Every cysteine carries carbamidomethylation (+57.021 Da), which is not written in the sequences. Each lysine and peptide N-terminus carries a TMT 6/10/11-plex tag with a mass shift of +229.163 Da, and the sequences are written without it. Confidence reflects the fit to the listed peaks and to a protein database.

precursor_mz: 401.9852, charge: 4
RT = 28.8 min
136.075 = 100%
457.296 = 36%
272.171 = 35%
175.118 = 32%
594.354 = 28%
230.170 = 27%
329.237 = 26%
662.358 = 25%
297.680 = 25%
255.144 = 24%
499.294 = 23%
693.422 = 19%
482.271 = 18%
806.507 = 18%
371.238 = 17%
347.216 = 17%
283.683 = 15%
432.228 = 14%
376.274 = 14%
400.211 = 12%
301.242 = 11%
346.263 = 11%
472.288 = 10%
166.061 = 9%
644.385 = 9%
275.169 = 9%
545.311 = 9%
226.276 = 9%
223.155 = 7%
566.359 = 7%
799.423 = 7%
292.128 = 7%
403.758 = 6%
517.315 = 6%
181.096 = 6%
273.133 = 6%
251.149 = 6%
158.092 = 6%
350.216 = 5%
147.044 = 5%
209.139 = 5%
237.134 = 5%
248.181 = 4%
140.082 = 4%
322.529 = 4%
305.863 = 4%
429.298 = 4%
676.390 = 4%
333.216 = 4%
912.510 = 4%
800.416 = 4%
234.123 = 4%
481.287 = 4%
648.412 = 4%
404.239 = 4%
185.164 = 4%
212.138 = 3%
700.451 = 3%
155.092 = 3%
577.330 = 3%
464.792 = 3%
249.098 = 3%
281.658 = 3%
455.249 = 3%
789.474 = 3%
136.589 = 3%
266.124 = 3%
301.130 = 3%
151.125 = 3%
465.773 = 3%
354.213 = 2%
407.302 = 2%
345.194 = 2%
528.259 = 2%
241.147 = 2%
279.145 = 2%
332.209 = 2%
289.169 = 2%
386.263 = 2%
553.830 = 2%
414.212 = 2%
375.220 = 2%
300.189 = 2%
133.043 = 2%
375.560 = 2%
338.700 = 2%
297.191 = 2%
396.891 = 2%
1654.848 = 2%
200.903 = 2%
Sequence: VQHVIHYQVPR (prob. 0.99)
Chemical formula: C71[13C]4H118N21[15N]O17; Monoisotopic mass: 1603.9150 Da; Share of listed intensity explained: 75%; Cleavages seen: 10 of 10; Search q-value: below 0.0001; From protein: ATP-dependent RNA helicase DDX24 (DDX24, Q9GZR7); Protein positions: 656-666; Taxon: Homo sapiens; Measured neutral mass: 1603.912 Da; Order not shown by the fragments: none
Identified fragments: y1 at 175.12; y2 at 272.17; y2^2 at 136.59; y3 at 371.24; y4 at 499.29; y5 at 662.36; y6 at 799.42; y6^2 at 400.21; y7 at 912.51; b1 at 329.24; b2 at 457.30; b3 at 594.35; b3^2 at 297.68; b4 at 693.42; b4^2 at 347.22; b5 at 806.51; b5^2 at 403.76; b6^2 at 472.29; y1-NH3 at 158.09; y2-NH3 at 255.14; y3-NH3 at 354.21; y4-H2O at 481.29; y4-NH3 at 482.27; b3-NH3 at 577.33; b3-NH3^2 at 289.17; b4-NH3 at 676.39; b4-NH3^2 at 338.70; b5-NH3 at 789.47; b7-NH3^2 at 545.31; a1 at 301.24; a2 at 429.30; a3 at 566.36; int. HV-CO at 209.14; int. IH-CO at 223.16; int. HV at 237.13; int. IH at 251.15; int. QH at 266.12; int. HY-CO at 273.13; int. YQ at 292.13; int. HY at 301.13; int. HVI at 350.22; int. IHY at 414.21; int. HYQV at 528.26; Y immonium at 136.08; tag ion at 230.17

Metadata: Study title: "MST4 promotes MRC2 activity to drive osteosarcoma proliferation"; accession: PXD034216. The sample was taken from Homo sapiens. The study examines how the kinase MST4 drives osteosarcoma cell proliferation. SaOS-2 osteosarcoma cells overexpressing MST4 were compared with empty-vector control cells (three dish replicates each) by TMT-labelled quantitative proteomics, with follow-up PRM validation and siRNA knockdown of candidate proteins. Recorded for this sample: strain: SaOS-2; material: osteosarcoma cells; tmt mix: MST4 overexpression and empty vector control, three replicates each. Protein digestion was performed with trypsin. Which instrument and fragmentation? Orbitrap Fusion and HCD.